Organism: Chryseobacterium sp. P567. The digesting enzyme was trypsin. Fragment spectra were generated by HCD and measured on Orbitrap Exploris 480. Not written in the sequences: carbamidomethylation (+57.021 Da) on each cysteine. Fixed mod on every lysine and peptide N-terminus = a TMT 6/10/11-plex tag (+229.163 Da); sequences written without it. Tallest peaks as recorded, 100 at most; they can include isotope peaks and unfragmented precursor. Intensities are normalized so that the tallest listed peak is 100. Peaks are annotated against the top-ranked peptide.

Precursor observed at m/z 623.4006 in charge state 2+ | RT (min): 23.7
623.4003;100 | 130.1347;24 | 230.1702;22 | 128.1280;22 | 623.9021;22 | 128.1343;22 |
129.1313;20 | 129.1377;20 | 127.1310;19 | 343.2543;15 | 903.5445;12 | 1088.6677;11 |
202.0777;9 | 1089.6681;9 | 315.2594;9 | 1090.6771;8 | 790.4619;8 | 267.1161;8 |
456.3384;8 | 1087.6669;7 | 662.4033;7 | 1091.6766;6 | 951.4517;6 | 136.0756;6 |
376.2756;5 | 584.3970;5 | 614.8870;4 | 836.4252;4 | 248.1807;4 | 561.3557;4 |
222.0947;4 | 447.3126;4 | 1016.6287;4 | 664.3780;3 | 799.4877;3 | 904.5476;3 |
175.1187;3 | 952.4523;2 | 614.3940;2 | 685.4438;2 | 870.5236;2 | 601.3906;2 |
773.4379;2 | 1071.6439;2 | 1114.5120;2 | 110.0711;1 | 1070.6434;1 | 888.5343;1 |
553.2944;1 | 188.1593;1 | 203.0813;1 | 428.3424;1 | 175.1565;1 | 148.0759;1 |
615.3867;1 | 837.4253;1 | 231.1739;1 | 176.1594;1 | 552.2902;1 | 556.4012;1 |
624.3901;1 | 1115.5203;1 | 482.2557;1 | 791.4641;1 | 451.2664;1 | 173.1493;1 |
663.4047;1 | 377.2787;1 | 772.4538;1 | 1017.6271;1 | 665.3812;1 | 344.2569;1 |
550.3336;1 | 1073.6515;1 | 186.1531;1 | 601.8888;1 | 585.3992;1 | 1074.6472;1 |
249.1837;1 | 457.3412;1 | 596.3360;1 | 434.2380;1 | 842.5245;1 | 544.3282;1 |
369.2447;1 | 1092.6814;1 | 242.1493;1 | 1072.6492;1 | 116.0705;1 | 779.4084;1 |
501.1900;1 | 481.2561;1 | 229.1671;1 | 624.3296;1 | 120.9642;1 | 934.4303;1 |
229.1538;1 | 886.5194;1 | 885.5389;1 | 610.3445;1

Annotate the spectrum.
y1 +K	376.2756
y2 +A	447.3126
y3 +N	561.3557
y4 +T	662.4033
y5 +Q	790.4619
y6 +I	903.5445
b1 +I	343.2543
b2 +I	456.3384
b3 +Q	584.3970
b4 +T	685.4438
b5 +N	799.4877
b6 +A	870.5236
y3-NH3	544.3282
y5-H2O	772.4538
y5-NH3	773.4379
y6-H2O	885.5389
y6-NH3	886.5194
a1	315.2594
a2	428.3424
a3	556.4012
a6	842.5245
precursor-H2O²⁺	614.3940
precursor-NH3²⁺	614.8870
precursor²⁺	623.4003
internal IQ	242.1493
tag ion	230.1702
tag reporter	127.1310
tag reporter	128.1280
tag reporter	128.1343
tag reporter	129.1313
tag reporter	129.1377
tag reporter	130.1347
tag ion isotope	231.1739
b1 isotope	344.2569
y1 isotope	377.2787
b2 isotope	457.3412
b3 isotope	585.3992
precursor-NH3²⁺ isotope	615.3867
precursor²⁺ isotope	623.9021
y4 isotope	663.4047
y5 isotope	791.4641
y6 isotope	904.5476

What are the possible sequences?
{"IIQTNAK": "high"}